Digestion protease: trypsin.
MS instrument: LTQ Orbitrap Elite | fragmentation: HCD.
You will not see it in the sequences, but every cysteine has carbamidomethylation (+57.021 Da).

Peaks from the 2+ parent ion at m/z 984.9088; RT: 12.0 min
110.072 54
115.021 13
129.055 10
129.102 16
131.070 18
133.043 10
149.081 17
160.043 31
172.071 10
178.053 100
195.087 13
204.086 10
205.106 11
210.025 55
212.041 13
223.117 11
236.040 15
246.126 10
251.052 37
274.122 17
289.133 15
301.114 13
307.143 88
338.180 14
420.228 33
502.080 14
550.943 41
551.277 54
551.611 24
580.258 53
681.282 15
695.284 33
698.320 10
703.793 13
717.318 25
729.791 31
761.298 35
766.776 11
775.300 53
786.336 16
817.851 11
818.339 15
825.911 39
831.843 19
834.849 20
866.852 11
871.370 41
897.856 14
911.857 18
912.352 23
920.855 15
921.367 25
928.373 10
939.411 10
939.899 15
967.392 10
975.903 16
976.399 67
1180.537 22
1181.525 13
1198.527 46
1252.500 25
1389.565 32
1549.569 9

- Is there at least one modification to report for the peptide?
  No, nothing to report.

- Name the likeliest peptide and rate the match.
    NGECVNDRGSYHCICK (99%)

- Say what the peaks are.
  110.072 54 immonium H
115.021 13 none
129.055 10 none
129.102 16 y1-18
131.070 18 none
133.043 10 immonium C(cam)
149.081 17 none
160.043 31 none
172.071 10 b2
178.053 100 none
195.087 13 none
204.086 10 none
205.106 11 none
210.025 55 none
212.041 13 none
223.117 11 none
236.040 15 none
246.126 10 none
251.052 37 none
274.122 17 none
289.133 15 y2-18
301.114 13 b3
307.143 88 y2
338.180 14 none
420.228 33 y3
502.080 14 none
550.943 41 none
551.277 54 none
551.611 24 none
580.258 53 y4
681.282 15 none
695.284 33 b12^2
698.320 10 none
703.793 13 none
717.318 25 y5
729.791 31 none
761.298 35 none
766.776 11 none
775.300 53 b13^2
786.336 16 none
817.851 11 none
818.339 15 none
825.911 39 none
831.843 19 b14^2
834.849 20 y13^2
866.852 11 none
871.370 41 none
897.856 14 none
911.857 18 b15^2
912.352 23 b15^2 isotope
920.855 15 none
921.367 25 none
928.373 10 none
939.411 10 none
939.899 15 none
967.392 10 none
975.903 16 prec-18^2
976.399 67 prec-17^2
1180.537 22 y9
1181.525 13 none
1198.527 46 none
1252.500 25 b11
1389.565 32 b12
1549.569 9 none